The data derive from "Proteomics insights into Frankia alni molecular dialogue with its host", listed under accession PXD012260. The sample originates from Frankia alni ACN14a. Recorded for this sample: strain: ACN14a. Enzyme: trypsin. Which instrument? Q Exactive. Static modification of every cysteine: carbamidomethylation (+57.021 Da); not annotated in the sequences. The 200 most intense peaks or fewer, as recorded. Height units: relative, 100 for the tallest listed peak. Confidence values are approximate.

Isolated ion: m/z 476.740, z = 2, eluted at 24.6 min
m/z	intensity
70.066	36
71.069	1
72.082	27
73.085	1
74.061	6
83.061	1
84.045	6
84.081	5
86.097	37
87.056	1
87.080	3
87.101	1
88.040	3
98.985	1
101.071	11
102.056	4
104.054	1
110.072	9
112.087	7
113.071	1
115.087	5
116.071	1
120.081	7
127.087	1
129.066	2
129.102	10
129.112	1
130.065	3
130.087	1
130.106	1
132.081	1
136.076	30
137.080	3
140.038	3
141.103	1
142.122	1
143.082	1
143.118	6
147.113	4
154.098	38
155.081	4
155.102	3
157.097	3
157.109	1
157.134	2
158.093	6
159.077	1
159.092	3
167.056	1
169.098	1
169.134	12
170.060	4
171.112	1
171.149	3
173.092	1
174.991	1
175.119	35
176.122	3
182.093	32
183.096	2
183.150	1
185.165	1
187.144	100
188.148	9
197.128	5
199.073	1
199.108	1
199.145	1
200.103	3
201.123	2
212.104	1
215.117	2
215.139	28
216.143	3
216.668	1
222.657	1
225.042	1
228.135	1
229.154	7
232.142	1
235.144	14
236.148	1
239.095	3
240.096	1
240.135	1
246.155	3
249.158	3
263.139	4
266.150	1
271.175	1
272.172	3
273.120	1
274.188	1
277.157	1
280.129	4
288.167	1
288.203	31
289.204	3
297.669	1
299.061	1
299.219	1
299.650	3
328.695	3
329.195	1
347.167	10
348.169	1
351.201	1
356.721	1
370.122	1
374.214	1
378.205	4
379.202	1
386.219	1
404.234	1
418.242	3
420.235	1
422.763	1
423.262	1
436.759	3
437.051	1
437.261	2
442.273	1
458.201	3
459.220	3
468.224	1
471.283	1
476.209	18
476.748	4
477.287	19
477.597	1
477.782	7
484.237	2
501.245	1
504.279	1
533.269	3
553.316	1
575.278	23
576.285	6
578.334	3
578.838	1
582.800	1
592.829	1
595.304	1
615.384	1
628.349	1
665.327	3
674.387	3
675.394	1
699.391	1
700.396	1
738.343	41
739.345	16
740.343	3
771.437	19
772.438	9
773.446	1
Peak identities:
175.119 y1
347.167 y3
575.278 y5
738.343 y6
215.139 b2
378.205 b3
157.109 y1-H2O
158.093 y1-NH3
273.120 y2-NH3
458.201 y4-H2O
197.128 b2-H2O
74.061 a1
187.144 a2
468.224 prec-NH3^2
235.144 int. YV-CO
249.158 int. LY-CO
263.139 int. YV
277.157 int. LY
72.082 immonium V
84.045 immonium E-H2O
86.097 immonium L/I
88.040 immonium D
102.056 immonium E
112.087 immonium R-NH3
129.112 immonium R
136.076 immonium Y
73.085 immonium V 13C
87.101 immonium L/I 13C
137.080 immonium Y 13C
176.122 y1 13C
188.148 a2 13C
216.143 b2 13C
236.148 int. YV-CO 13C
348.169 y3 13C
576.285 y5 13C
739.345 y6 13C
740.343 y6 13C2
Interpretation: TLYVEGDR
Match probability: 95%
Calculated mass: 951.4662 Da | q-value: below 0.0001 | Protein's organism: Frankia alni | Neutral mass: 951.465 Da | Order taken from the database: T1-L2, V4-E5, G6-D7